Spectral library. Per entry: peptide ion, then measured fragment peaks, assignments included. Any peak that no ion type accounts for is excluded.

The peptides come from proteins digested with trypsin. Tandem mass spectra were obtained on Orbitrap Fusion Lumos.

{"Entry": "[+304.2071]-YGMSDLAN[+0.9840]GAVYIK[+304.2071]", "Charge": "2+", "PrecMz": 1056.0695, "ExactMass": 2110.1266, "ms2": [[305.214, 3450, "intact tag"], [440.282, 2186, "a1"], [451.320, 9708, "y1"], [468.277, 3891, "b1"], [525.297, 2353, "b2"], [564.404, 5601, "y2"], [628.345, 1252, "a3"], [656.341, 3669, "b3"], [727.465, 10000, "y3"], [743.372, 1333, "b4"], [826.535, 3404, "y4"], [858.398, 8382, "b5"], [954.590, 5633, "y6"], [971.483, 2752, "b6"], [1042.517, 2338, "b7"], [1047.064, 1324, "p-H2O++"], [1069.629, 1312, "y7"], [1157.541, 5790, "b8"], [1214.572, 1943, "b9"], [1253.736, 1452, "y9"], [1285.599, 6261, "b10"], [1384.669, 5060, "b11"], [1547.738, 3293, "b12"]]}
ID confidence: high

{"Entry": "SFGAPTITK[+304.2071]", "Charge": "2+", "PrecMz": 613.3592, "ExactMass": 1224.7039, "ms2": [[171.113, 958, "internal PT-CO"], [181.097, 1281, "internal PT-H2O"], [199.107, 1620, "internal PT"], [207.112, 2537, "a2"], [215.138, 230, "internal TI"], [235.107, 2324, "b2"], [274.119, 213, "b3-H2O"], [292.129, 7358, "b3"], [294.181, 852, "internal PTI-H2O"], [305.214, 390, "intact tag"], [312.191, 302, "internal PTI"], [335.171, 726, "a4"], [345.155, 190, "b4-H2O"], [363.166, 602, "b4"], [374.748, 286, "y4-H2O++"], [413.239, 317, "internal PTIT"], [423.274, 439, "y5-H2O++"], [432.279, 2102, "y5++"], [451.319, 3655, "y1"], [534.358, 241, "y2-H2O"], [543.255, 113, "b6-H2O"], [552.367, 10000, "y2"], [647.441, 163, "y3-H2O"], [665.451, 4478, "y3"], [748.487, 321, "y4-H2O"], [766.498, 3066, "y4"], [845.541, 362, "y5-H2O"], [863.550, 5625, "y5"], [934.587, 115, "y6"], [991.610, 267, "y7"]]}
ID confidence: high

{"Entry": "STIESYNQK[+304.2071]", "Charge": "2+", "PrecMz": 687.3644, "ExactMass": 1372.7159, "ms2": [[136.076, 1582, "immonium Y"], [189.087, 1903, "b2"], [215.139, 1093, "internal TI"], [223.107, 695, "internal SY-CO"], [243.134, 2028, "internal IE"], [251.103, 569, "internal SY"], [278.113, 795, "internal YN"], [284.160, 4758, "b3-H2O"], [302.171, 1036, "b3"], [305.213, 1678, "intact tag"], [312.155, 826, "internal IES-H2O"], [330.165, 858, "internal IES"], [413.204, 720, "b4-H2O"], [431.214, 1076, "b4"], [451.320, 10000, "y1"], [500.238, 443, "b5-H2O"], [561.370, 1051, "y2-H2O"], [562.352, 2391, "y2-NH3"], [579.378, 5625, "y2"], [676.397, 1863, "y3-NH3"], [693.421, 8057, "y3"], [839.456, 947, "y4-NH3"], [856.485, 3889, "y4"], [926.492, 1412, "y5-NH3"], [943.517, 5522, "y5"], [1054.548, 839, "y6-H2O"], [1055.534, 721, "y6-NH3"], [1072.559, 1722, "y6"]]}
ID confidence: high